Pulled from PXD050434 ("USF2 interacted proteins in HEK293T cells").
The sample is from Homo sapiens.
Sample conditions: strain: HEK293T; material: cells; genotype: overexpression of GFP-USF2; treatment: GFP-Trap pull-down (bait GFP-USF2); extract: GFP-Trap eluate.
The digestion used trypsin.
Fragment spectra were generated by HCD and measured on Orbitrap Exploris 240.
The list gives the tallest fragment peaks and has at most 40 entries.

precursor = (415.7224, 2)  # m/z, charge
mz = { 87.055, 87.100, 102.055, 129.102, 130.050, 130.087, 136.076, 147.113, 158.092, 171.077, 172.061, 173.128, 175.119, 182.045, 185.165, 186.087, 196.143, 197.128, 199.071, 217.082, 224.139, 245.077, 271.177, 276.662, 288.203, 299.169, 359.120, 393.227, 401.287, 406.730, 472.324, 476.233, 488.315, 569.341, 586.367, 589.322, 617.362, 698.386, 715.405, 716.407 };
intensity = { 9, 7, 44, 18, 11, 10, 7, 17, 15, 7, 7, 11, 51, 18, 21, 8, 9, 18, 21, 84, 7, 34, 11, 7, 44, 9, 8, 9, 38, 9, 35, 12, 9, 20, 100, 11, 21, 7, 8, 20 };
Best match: NEDALLR
Est. probability: 75%
Lower-ranked matches: ENADIIR - 25%
More than one peptide fits the precursor and some of the fragments.
Measured neutral mass: 829.430 Da
Fragment annotation under the best match: a1 87.055 | immonium E 102.055 | y1-NH3 158.092 | y1 175.119 | y2-NH3 271.177 | y2 288.203 | b3 359.120 | y3 401.287 | y4 472.324 | y5-H2O 569.341 | y6-H2O 698.386